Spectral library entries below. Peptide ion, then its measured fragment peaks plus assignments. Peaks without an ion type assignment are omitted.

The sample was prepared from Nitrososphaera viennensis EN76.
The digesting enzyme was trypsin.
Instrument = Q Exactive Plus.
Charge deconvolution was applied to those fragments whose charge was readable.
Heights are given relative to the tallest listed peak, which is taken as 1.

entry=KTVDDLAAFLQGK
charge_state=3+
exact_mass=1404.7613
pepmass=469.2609
mass | rel_int | Ion
--- | --- | ---
101.071 | 0.15 | Q immonium
115.087 | 0.14 | internal-AA-CO
120.081 | 1.00 | F immonium
129.102 | 0.27 | y(1)-H2O
143.082 | 0.13 | internal-AA
191.117 | 0.28 | internal-AF-CO
201.123 | 0.06 | internal-TV
204.134 | 0.44 | y(2)
219.113 | 0.22 | internal-AF
233.165 | 0.15 | internal-FL-CO
242.150 | 0.14 | internal-LQ
261.159 | 0.05 | internal-FL
290.150 | 0.12 | internal-AAF
299.172 | 0.03 | internal-LQG
314.182 | 0.25 | y(3)-H2O
315.164 | 0.35 | y(3)-NH3
329.220 | 0.03 | b(3)
332.193 | 0.56 | y(3)
389.218 | 0.05 | internal-FLQ
431.175 | 0.06 | internal-TVDD
444.245 | 0.14 | b(4)
445.277 | 0.79 | y(4)
541.257 | 0.15 | b(5)-H2O
559.272 | 0.93 | b(5)
592.346 | 0.70 | y(5)
654.343 | 0.10 | b(6)-H2O
663.382 | 0.76 | y(6)
672.355 | 0.77 | b(6)
725.388 | 0.04 | b(7)-H2O
734.425 | 0.23 | y(7)
743.395 | 0.32 | b(7)
814.430 | 0.06 | b(8)
END
Assignment confidence: secure, 99%

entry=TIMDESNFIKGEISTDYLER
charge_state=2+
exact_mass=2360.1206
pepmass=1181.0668
mass | rel_int | Ion
--- | --- | ---
175.119 | 0.09 | y(1)
187.144 | 0.12 | a(2)
215.139 | 0.09 | b(2)
247.075 | 0.02 | internal-MD
304.161 | 0.02 | y(2)
349.151 | 0.02 | internal-SNF
376.118 | 0.03 | internal-MDE
417.247 | 0.02 | y(3)
461.206 | 0.02 | b(4)
478.192 | 0.01 | internal-ESNF
580.309 | 0.22 | y(4)
590.249 | 0.02 | b(5)
695.334 | 0.03 | y(5)
773.313 | 0.01 | b(7)-H2O
791.322 | 0.03 | b(7)
796.382 | 0.03 | y(6)
883.416 | 0.15 | y(7)
920.382 | 0.04 | b(8)-H2O
921.369 | 0.04 | b(8)-NH3
938.392 | 0.09 | b(8)
950.964 | 0.02 | y(16)++
996.499 | 0.10 | y(8)
1034.456 | 0.02 | b(9)-NH3
1051.482 | 0.02 | b(9)
1125.542 | 0.05 | y(9)
1310.660 | 0.39 | y(11)
1365.632 | 0.03 | b(12)
1423.745 | 0.17 | y(12)
1570.809 | 0.11 | y(13)
1684.854 | 0.05 | y(14)
1771.895 | 0.07 | y(15)
1781.828 | 0.03 | b(16)
2015.954 | 0.02 | y(17)
2146.998 | 0.11 | y(18)
2361.132 | 1.00 | precursor
END
Assignment confidence: secure, 99%

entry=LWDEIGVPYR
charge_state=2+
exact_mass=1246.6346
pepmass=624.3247
mass | rel_int | Ion
--- | --- | ---
86.097 | 0.47 | L/I immonium
159.092 | 0.22 | W immonium
175.119 | 0.09 | y(1)
245.076 | 0.08 | internal-DE
272.175 | 0.41 | a(2)
300.170 | 0.28 | b(2)
302.113 | 0.10 | internal-WD
358.160 | 0.07 | internal-DEI
415.197 | 0.16 | b(3)
418.208 | 0.15 | y(3)-NH3
431.154 | 0.06 | internal-WDE
435.235 | 0.40 | y(3)
516.245 | 0.02 | a(4)
534.300 | 0.06 | y(4)
544.239 | 0.09 | b(4)
591.325 | 0.74 | y(5)
704.410 | 0.29 | y(6)
815.436 | 0.02 | y(7)-H2O
833.451 | 0.26 | y(7)
948.477 | 1.00 | y(8)
1134.552 | 0.09 | y(9)
END
Assignment confidence: secure, 99%